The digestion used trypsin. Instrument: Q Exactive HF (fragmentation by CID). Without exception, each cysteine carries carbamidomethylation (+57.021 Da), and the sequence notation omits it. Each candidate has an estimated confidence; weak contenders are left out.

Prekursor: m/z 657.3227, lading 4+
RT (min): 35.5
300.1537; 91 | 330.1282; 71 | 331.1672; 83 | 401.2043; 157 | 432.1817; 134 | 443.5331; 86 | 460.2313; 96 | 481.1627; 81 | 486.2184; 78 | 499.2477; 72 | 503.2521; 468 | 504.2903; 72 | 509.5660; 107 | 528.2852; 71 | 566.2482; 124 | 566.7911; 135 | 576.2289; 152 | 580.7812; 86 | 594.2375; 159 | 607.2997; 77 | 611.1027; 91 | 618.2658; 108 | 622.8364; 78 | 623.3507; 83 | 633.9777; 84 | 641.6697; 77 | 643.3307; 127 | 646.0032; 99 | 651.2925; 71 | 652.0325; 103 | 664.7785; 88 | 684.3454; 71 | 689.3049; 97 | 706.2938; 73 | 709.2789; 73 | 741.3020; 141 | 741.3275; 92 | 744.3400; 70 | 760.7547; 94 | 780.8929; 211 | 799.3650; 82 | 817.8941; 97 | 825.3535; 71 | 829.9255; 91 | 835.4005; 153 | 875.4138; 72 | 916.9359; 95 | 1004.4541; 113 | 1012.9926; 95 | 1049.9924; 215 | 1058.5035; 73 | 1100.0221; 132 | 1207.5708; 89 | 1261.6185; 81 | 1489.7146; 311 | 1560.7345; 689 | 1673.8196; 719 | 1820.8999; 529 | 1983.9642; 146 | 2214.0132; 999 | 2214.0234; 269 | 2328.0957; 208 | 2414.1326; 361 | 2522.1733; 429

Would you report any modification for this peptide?
No, none.

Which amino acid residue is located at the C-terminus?
Lysine [K].

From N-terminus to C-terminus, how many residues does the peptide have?
It has 23 residues.

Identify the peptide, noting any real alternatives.
1) VLSLDDYFIAEVEKEEKDPDSGK, probability 99%

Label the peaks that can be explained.
| m/z | ion |
|---|---|
| 503.2521 | y5 |
| 618.2658 | y6 |
| 875.4138 | y8 |
| 1004.4541 | y9 |
| 1489.7146 | y13 |
| 1560.7345 | y14 |
| 1673.8196 | y15 |
| 1820.8999 | y16 |
| 1983.9642 | y17 |
| 1049.9924 | y18++ |
| 2214.0132 | y19 |
| 2414.1326 | y21 |
| 1207.5708 | y21++ |
| 643.3307 | b6 |
| 486.2184 | y5-NH3 |
| 300.1537 | int(AEV) |

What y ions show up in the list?
y5, y6, y8, y9, y13, y14, y15, y16, y17, y18, y19 and y21.

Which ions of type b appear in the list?
b6.

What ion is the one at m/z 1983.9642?
The signal at m/z 1983.9642 corresponds to y17, namely the last 17 residues (YFIAEVEKEEKDPDSGK), charge 1+.